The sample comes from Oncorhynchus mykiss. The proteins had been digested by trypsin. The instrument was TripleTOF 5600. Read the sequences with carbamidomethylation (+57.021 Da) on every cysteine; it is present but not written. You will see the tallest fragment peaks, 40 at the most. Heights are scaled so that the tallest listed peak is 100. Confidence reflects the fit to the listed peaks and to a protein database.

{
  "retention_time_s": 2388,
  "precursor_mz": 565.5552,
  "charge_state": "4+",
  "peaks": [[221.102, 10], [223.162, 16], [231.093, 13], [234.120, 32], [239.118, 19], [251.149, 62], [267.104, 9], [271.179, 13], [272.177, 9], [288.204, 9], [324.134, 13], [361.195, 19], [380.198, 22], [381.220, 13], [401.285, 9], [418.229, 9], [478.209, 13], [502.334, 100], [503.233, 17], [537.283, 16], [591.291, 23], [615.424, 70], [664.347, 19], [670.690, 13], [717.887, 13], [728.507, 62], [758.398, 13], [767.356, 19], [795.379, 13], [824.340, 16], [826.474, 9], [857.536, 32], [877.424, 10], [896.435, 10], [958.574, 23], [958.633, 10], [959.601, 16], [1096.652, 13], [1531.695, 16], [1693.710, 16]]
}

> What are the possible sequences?
IHEGPGPHTHTHTEIITIIR
ID confidence: firm

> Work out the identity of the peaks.
y2 (288.204), y3 (401.285), y4 (502.334), y5 (615.424), y6 (728.507), y7 (857.536), y8 (958.574), y19++++ (537.283), b2 (251.149), b3 (380.198), b6 (591.291), b14 (1531.695), y2-NH3 (271.179)